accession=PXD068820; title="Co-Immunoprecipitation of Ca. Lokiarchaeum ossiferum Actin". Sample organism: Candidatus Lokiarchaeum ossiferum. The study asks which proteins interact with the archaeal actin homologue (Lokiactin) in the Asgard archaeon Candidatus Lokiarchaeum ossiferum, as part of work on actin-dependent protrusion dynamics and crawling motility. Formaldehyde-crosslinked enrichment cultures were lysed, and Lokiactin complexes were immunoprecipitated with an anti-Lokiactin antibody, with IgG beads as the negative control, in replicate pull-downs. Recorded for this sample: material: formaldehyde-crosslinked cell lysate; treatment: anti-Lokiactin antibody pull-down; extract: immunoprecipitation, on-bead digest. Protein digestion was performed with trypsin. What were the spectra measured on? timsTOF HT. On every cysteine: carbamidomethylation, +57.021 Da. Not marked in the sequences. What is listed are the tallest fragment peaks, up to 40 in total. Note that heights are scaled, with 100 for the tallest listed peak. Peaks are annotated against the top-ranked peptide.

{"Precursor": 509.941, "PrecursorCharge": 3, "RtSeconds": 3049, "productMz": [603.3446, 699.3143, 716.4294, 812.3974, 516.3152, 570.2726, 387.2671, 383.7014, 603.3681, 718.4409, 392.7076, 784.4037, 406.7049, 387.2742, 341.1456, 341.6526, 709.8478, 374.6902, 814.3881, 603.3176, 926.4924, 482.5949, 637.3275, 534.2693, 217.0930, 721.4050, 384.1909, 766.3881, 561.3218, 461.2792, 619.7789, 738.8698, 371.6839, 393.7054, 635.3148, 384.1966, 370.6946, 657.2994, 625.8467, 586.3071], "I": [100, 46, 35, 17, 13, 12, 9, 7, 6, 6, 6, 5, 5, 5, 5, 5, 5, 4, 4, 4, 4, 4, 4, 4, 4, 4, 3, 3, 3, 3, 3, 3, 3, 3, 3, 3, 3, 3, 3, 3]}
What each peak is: 387.2742 (y3); 406.7049 (b7^2+); 516.3152 (y4); 570.2726 (b5); 603.3446 (y5); 635.3148 (b6-CH4SO); 699.3143 (b6); 716.4294 (y6); 784.4037 (a7); 812.3974 (b7)
Proposed peptides:
  TIHAM(+15.99)ELISELVR, probability 99%
PTMs: oxidation on M5
Species: Candidatus Lokiarchaeum
Residues the ladder does not order: T1-M5, L11-R13